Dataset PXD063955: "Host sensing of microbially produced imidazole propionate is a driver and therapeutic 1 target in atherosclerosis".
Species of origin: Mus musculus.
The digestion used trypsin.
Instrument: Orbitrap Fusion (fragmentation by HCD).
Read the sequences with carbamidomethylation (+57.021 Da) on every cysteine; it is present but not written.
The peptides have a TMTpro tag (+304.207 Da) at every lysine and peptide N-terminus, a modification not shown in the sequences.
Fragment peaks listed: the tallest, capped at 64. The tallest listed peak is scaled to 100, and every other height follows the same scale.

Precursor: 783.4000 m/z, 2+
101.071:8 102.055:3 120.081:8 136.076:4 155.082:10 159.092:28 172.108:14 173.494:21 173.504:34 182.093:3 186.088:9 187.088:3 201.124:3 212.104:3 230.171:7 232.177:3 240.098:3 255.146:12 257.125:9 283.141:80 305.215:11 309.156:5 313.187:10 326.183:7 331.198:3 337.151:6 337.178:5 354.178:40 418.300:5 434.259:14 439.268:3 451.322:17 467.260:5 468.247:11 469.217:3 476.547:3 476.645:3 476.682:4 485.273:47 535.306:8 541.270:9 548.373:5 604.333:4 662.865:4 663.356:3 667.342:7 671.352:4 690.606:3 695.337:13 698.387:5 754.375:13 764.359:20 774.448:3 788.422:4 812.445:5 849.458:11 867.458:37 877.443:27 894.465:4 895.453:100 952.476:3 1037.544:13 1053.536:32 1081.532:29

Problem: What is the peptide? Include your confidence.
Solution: ETCSLWPGQAL
Probability correct: 99%
Also possible: none

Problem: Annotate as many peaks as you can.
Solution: 331.198 y3 +QAL, 485.273 y5 +PG, 671.352 y6 +W, 434.259 b1 +E, 535.306 b2 +T, 695.337 b3 +C, 895.453 b5 +SL, 1081.532 b6 +W, 313.187 y3-H2O, 468.247 y5-NH3, 764.359 b4-H2O, 877.443 b5-H2O, 667.342 a3, 867.458 a5, 1053.536 a6, 257.125 int(GQA), 283.141 int(PGQ), 354.178 int(PGQA), 101.071 Q immonium, 102.055 E immonium, 159.092 W immonium, 305.215 whole tag

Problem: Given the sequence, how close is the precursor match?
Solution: With a calculated m/z of 783.4013, the error comes to -1.6 ppm.

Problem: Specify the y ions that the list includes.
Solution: y3, y5 and y6.

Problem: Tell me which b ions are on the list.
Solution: b1, b2, b3, b5 and b6.

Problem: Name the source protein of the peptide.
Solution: Spermidine synthase (Srm, Q64674), residues 23 to 33.